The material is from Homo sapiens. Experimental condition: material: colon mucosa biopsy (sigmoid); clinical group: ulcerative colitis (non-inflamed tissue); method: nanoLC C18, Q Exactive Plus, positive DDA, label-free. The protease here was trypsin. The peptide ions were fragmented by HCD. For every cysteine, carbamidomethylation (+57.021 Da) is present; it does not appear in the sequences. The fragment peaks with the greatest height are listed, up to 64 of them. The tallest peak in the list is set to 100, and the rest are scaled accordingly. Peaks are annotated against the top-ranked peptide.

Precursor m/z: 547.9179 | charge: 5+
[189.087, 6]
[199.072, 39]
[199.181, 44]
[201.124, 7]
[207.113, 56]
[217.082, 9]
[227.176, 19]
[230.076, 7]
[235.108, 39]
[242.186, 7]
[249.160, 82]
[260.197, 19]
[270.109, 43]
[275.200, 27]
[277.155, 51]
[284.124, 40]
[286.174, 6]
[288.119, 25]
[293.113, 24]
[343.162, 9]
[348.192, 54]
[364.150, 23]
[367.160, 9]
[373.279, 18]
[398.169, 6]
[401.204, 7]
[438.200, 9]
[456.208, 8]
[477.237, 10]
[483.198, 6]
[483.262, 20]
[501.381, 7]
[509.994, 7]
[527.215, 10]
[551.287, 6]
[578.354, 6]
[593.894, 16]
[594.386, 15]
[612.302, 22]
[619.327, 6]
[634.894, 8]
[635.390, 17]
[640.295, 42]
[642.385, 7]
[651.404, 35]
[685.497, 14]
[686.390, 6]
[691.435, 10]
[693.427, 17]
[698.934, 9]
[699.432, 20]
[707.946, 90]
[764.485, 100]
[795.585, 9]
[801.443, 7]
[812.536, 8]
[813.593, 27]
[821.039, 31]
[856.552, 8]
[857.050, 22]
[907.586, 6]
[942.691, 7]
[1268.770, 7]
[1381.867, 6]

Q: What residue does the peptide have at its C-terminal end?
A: Lysine (K)

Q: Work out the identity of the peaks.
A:
260.197: y2+ +LK
373.279: y3+ +L
501.381: y4+ +K
685.497: y6+ +AL
813.593: y7+ +K
593.894: y10++ +NMK
651.404: y11++ +D
707.946: y12++ +L
764.485: y13++ +L
509.994: y13+++
821.039: y14++ +L
856.552: y15++ +A
699.432: y19+++
277.155: b2+ +LY
348.192: b3+ +A
640.295: b5+ +YE
242.186: y2-H2O+
698.934: y12-H2O++
249.160: a2+
612.302: a5+
189.087: DT-CO internal
199.072: DT-H2O internal
199.181: LL-CO internal
207.113: YA-CO internal
217.082: DT internal
227.176: LL internal
230.076: DN internal
235.108: YA internal
270.109: ADT-H2O internal
284.124: PAD internal
286.174: TAL internal
288.119: ADT internal
293.113: YE internal
343.162: LDN internal
364.150: AYE internal
398.169: YAY internal
401.204: DTAL internal
456.208: PADTA internal
527.215: YAYE internal

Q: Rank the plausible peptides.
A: LYAYEPADTALLLDNMKKALKLLK
Probability: 0.99
Other candidates: nothing close

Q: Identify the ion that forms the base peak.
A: For m/z 764.485, the assignment is y13++: the last 13 residues (LLDNMKKALKLLK), charge 2+.

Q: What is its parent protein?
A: Anterior gradient protein 2 homolog (AGR2, O95994), residues 149 to 172.

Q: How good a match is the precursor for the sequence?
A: The error is +6.9 ppm relative to the theoretical m/z of 547.9141.